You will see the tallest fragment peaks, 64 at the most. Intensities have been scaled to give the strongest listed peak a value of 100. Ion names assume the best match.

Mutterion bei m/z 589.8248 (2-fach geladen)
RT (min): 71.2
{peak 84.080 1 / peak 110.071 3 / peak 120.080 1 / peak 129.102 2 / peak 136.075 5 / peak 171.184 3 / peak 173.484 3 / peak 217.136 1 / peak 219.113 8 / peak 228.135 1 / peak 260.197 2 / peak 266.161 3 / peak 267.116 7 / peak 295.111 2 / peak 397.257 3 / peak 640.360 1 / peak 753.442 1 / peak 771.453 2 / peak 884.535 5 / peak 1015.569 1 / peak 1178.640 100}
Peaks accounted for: 260.197 y2 +KL, 397.257 y3 +H, 771.453 y6 +NFI, 884.535 y7 +I, 1015.569 y8 +M, 295.111 b2 +YM, 267.116 a2, 1178.640 precursor, 84.080 imm(K-NH3), 110.071 imm(H), 120.080 imm(F), 136.075 imm(Y)
Likeliest peptide: YMINFIHKL (confidence 0.99)
Formula: C57H87N13O12S | Calculated mass: 1177.6318 Da | Precursor mass error: +2.8 ppm | Order not shown by the fragments: N4-I6, K8-L9

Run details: This one is from Homo sapiens. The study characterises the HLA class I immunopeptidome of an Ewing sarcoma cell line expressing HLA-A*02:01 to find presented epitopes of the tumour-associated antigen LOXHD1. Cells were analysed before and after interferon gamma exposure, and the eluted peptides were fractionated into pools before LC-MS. Recorded for this sample: run type: fraction series; strain: SK-N-MC expressing HLA-A*02:01; material: cells; health: Ewing sarcoma; treatment: untreated; extract: HLA class I peptides (bb7.2 immunoprecipitation); fraction: 2. Enzyme field: none; sample not digested. Spectra from Orbitrap Fusion.